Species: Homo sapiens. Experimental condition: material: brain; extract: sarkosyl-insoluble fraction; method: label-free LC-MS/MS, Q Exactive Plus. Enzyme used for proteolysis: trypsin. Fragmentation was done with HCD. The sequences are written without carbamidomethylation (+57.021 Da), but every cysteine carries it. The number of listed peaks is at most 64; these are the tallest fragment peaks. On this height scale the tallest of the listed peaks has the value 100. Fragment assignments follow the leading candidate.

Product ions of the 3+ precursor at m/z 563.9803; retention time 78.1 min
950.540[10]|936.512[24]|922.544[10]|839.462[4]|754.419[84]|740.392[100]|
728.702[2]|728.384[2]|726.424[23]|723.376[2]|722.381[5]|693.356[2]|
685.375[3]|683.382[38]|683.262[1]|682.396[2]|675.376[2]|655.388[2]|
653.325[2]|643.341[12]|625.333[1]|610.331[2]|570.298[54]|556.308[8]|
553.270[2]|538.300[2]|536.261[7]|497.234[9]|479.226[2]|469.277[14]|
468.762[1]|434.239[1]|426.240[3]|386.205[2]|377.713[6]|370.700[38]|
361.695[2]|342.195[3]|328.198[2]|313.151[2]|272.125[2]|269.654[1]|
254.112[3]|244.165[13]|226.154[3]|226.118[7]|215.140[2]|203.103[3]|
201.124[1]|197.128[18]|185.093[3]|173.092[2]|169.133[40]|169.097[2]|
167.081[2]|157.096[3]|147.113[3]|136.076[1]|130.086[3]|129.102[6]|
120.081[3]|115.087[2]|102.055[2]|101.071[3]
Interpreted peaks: 101.071 Imm-Q, 129.102 y1-H2O, 130.086 y1-NH3, 147.113 y1, 157.096 internal PS-CO, 167.081 internal PS-H2O, 169.097 internal AP, 169.133 internal PV-CO, 185.093 internal PS, 197.128 internal PV, 226.118 internal PQ, 226.154 y2-H2O, 244.165 y2, 254.112 internal PSS-H2O, 269.654 y5-H2O++, 272.125 internal PSS, 313.151 internal SPQ, 342.195 b7++, 361.695 y7-H2O++, 370.700 y7++, 377.713 b8++, 426.240 b9++, 468.762 y9++, 469.277 y4, 497.234 internal PSSPQ, 538.300 y5-H2O, 553.270 b6-NH3, 556.308 y5, 570.298 b6, 625.333 y6-H2O, 643.341 y6, 655.388 a7, 683.382 b7, 722.381 y7-H2O, 726.424 a8, 740.392 y7, 754.419 b8, 839.462 y8, 922.544 a10, 936.512 y9, 950.540 b10
Match: RALGGDLAPVPSSPQPK
Certainty: high
PTMs: none | Chemical formula: C74H124N22O23 | Mass error: -1.1 ppm | Matched intensity: 92% | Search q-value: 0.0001 | Protein match: Protein piccolo (PCLO, Q9Y6V0) | Position in protein: 644-660 | Organism: Homo sapiens | Neutral mass: 1688.919 Da